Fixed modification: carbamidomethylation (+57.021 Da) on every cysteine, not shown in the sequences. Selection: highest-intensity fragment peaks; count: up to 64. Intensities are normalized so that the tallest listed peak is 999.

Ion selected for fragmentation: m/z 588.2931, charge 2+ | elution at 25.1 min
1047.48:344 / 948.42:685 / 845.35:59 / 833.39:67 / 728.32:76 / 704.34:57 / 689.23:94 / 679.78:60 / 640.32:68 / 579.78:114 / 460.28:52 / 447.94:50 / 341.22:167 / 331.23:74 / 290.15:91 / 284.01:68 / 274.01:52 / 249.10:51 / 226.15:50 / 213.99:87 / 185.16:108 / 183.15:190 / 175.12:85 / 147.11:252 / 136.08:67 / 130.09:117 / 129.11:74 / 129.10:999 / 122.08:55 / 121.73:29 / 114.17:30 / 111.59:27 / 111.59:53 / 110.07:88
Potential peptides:
- KVDEDEEALK (0.99)
Matched intensity: 62%
Taxon: Homo sapiens
Observed mass: 1174.572 Da
Interpreted peaks: y1-H2O 129.10, y1-NH3 130.09, y1 147.11, y3 331.23, y4 460.28, precursor-NH3(2+) 579.78, y6 704.34, y7 833.39, b7 845.35, y8 948.42, y9 1047.48

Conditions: The biological source of the sample is Homo sapiens. Fragmentation technique: HCD.